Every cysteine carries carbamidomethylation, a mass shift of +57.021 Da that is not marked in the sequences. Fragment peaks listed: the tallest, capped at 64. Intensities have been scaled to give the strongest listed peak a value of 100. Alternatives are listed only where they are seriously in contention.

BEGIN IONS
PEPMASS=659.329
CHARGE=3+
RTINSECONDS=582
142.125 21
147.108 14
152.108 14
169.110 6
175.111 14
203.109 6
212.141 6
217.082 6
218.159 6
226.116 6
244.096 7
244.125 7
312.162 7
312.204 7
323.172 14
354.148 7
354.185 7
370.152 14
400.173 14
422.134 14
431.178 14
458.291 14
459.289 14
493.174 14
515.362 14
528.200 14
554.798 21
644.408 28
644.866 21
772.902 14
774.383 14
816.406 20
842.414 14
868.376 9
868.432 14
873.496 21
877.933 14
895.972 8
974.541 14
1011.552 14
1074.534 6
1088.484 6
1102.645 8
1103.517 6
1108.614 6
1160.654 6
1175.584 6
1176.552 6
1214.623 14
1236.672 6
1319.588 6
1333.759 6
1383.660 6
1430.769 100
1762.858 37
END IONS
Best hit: ADGTSNPPQPPLPENKDAK
How sure: fairly high, 90%
Chemical formula: C84H134N24O31
Intensity explained: 30%
Backbone bonds with an ion: 7 of 18
Observed mass: 1974.965 Da
Annotation:
b3 244.096
internal PPQ 323.172
b6-H2O 528.200
y10++ 554.798
y14++ 772.902
b9 868.376
y9 1011.552
y10 1108.614
b12 1175.584
y11 1236.672
b14-H2O 1383.660
y13 1430.769

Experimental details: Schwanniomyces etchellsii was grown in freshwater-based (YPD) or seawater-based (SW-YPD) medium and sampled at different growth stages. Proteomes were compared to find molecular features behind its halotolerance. Experimental condition: organism: Schwanniomyces etchellsii; strain: CECT 11406; material: yeast cells. Digest: trypsin. Acquisition instrument: TripleTOF 6600+.